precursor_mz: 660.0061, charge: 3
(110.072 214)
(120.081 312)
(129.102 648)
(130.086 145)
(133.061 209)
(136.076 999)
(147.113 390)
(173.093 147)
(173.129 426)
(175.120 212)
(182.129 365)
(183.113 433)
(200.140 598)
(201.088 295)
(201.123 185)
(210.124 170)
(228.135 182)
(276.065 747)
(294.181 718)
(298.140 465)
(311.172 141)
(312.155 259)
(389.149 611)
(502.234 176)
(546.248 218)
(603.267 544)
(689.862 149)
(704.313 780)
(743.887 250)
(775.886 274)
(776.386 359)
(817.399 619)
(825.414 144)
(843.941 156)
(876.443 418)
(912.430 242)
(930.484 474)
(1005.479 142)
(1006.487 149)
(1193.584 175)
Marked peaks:
  120.081 F immonium
  129.102 y1-H2O
  130.086 y1-NH3
  147.113 y1
  200.140 a2
  210.124 b2-H2O
  228.135 b2
  294.181 y2
  311.172 b3-H2O
  312.155 b3-NH3
  689.862 y12²⁺
  743.887 y14-CH4SO²⁺
  775.886 y14²⁺
  776.386 y14²⁺ isotope
  825.414 y15²⁺
Candidate sequences:
1. QVTVGDINTARPGM(+15.99)LDFK - fairly high
Modifications: oxidation on M14
Monoisotopic mass: 1976.9990 Da
Precursor error: -1.3 ppm
Matched intensity: 34%
Protein: ACB domain-containing protein (DPMN_064346, A0A9D4CDN6)
Neutral mass: 1976.996 Da
Stretches of unproven order: Q1-V2, G5-D6, I7-D16

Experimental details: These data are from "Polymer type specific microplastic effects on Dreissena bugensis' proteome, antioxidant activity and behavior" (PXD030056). The biological source of the sample is Dreissena rostriformis bugensis. Proteolysis was carried out with trypsin. The data come from Q Exactive HF-X.